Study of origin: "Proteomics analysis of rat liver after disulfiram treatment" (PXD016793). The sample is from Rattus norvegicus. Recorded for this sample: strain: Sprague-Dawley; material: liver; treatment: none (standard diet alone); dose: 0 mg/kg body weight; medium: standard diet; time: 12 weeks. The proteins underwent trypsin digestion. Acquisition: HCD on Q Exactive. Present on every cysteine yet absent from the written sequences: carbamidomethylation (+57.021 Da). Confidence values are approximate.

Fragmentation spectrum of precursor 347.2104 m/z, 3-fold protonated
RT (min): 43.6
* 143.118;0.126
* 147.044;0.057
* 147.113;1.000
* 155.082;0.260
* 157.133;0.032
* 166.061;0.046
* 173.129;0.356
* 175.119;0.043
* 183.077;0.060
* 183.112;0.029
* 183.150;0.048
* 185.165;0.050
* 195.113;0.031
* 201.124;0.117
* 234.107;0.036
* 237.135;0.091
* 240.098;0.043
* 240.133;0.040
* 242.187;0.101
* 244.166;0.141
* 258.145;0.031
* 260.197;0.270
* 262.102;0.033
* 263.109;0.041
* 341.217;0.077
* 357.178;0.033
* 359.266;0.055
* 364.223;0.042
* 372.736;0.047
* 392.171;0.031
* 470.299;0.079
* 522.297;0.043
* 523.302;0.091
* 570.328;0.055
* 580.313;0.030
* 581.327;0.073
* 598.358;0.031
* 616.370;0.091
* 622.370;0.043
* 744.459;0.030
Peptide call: (pyro)-EALKEQVIK
Certainty: moderate
Also possible: none
Neutral mass: 1038.609 Da
Interpreted peaks: 147.113 -> y1, 260.197 -> y2, 359.266 -> y3, 244.166 -> y4(2+), 616.370 -> y5, 744.459 -> y6, 372.736 -> y6(2+), 183.077 -> b2, 242.187 -> y2-18, 470.299 -> y4-17, 598.358 -> y5-18, 364.223 -> y6-17(2+), 155.082 -> a2, 240.133 -> internal-KE-18, 258.145 -> internal-KE, 341.217 -> internal-QVI, 357.178 -> internal-EQV